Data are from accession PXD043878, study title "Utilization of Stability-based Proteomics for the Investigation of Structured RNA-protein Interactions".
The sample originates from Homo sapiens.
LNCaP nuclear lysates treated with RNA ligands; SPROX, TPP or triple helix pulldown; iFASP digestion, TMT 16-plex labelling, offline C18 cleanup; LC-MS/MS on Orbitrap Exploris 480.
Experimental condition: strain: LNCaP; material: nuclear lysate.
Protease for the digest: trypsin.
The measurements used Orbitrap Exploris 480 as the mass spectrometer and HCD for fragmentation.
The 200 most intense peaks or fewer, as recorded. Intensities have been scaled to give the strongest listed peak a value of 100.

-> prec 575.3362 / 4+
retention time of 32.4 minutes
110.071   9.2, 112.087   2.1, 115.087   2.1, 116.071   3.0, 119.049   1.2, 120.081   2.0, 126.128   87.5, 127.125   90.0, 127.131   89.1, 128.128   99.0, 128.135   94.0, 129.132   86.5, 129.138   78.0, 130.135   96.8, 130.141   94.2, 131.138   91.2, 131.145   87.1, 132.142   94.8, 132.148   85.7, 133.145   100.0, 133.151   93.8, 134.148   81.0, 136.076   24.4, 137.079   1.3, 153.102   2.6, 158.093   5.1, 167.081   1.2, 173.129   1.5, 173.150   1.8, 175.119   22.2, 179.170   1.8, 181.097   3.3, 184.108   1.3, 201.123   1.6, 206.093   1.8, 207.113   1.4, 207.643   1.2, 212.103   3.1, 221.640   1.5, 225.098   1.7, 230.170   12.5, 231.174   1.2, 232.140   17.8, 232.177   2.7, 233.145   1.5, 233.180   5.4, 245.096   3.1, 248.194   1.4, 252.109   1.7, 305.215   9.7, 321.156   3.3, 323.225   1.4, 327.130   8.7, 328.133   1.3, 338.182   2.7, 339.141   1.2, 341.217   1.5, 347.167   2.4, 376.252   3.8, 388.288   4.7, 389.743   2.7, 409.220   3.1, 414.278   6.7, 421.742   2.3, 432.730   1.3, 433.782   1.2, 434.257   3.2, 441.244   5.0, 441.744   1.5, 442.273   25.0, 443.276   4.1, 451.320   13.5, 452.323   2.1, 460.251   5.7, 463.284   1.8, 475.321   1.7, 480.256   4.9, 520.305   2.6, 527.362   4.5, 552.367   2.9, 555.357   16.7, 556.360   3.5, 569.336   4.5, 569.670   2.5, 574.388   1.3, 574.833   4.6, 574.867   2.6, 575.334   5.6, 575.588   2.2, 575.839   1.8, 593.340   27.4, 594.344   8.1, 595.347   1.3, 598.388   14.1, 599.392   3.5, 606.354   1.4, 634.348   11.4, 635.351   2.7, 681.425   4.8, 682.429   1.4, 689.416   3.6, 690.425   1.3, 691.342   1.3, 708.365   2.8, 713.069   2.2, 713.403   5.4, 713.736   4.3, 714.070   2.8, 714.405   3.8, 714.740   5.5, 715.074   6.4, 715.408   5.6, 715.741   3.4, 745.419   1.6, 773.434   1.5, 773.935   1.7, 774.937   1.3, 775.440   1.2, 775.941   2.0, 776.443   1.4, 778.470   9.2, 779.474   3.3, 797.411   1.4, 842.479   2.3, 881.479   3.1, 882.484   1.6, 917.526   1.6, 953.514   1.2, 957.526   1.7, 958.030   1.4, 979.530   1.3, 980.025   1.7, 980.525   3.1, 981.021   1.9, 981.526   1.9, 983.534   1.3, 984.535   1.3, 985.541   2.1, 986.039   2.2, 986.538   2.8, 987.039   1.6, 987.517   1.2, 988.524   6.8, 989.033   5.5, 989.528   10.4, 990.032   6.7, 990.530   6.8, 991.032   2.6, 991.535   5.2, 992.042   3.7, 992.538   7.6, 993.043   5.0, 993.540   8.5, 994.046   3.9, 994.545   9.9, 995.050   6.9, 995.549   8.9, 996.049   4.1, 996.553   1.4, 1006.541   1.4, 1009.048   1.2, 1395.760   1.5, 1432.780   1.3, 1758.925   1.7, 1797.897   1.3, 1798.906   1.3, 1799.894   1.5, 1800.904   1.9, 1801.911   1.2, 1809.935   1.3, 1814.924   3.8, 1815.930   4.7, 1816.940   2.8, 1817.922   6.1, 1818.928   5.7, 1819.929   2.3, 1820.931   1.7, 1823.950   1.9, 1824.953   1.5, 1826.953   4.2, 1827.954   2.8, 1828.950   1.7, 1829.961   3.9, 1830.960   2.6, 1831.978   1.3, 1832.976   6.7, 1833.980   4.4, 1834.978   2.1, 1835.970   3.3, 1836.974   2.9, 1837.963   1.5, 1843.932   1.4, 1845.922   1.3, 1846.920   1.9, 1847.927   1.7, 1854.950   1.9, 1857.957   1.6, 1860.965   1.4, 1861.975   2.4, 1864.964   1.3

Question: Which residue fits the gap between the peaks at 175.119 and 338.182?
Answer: That is a gap of 163.063, so it matches tyrosine (Y) (residue mass 163.063).

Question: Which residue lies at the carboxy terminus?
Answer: The residue is arginine (R).

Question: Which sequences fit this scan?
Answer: [TMTpro]-EK[TMTpro]YEK[TMTpro]DIAAYR (confident)

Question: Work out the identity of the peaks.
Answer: 112.087: immonium R-NH3, 126.128: reporter, 127.125: reporter, 127.131: reporter, 128.128: reporter, 128.135: reporter, 129.132: reporter, 129.138: reporter, 130.135: reporter, 130.141: reporter, 131.138: reporter, 131.145: reporter, 132.142: reporter, 132.148: reporter, 133.145: reporter, 133.151: reporter, 134.148: reporter, 136.076: immonium Y, 137.079: immonium Y 13C, 158.093: y1-NH3, 175.119: y1, 305.215: whole tag, 321.156: y2-NH3, 338.182: y2, 409.220: y3, 433.782: b2^2+, 434.257: b1, 480.256: y4, 569.336: b6^3+, 569.670: b6^3+ 13C, 575.334: prec^4+, 575.588: prec^4+ 13C, 575.839: prec^4+ 13C2, 593.340: y5, 594.344: y5 13C, 595.347: y5 13C2, 691.342: y6-NH3, 708.365: y6, 1432.780: y9

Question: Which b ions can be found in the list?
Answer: b1, b2 and b6.

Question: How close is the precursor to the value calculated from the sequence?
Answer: Using the theoretical m/z of 575.3373, one obtains an error of -1.9 ppm.